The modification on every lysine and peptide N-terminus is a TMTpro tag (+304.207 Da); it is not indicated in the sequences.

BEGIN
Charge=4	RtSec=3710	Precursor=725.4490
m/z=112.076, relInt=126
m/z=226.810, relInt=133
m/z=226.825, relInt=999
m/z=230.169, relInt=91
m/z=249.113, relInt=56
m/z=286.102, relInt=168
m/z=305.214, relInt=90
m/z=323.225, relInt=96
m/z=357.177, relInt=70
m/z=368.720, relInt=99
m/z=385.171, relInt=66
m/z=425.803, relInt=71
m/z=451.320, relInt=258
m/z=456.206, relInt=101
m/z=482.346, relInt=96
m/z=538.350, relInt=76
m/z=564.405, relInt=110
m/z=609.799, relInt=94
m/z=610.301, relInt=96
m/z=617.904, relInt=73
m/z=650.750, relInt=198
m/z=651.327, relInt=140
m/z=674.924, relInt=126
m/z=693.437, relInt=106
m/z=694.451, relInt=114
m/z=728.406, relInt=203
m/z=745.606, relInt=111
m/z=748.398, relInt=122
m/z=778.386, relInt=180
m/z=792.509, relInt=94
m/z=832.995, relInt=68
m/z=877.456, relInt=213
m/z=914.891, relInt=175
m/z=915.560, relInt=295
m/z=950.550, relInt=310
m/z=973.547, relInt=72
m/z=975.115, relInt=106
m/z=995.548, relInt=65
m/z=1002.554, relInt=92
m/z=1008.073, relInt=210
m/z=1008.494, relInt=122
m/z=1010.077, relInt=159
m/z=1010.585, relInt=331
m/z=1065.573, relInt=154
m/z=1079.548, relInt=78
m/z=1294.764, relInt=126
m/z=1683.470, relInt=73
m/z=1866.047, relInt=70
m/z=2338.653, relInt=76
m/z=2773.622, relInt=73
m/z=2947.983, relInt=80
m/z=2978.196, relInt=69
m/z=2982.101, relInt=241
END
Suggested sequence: KLIAAENPAKPLSDSK
Certainty: probable
Could also be: nothing close
Molecular formula: C106[13C]28H228N24[15N]8O36; Mass error: -0.9 ppm; Residues the ladder does not order: K1-L2, A4-E6, P8-K10, P11-D14
Fragment ions:
| m/z | ion |
|---|---|
| 305.214 | cleaved tag |
| 425.803 | b2(2+) |
| 451.320 | y1 |
| 482.346 | b3(2+) |
| 538.350 | y2 |
| 617.904 | b6(2+) |
| 674.924 | b7(2+) |
| 832.995 | y10(2+) |
| 950.550 | y6 |
| 975.115 | b10(2+) |

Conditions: Proteins were cut into peptides with trypsin. Mass spectrometer: Orbitrap Fusion Lumos.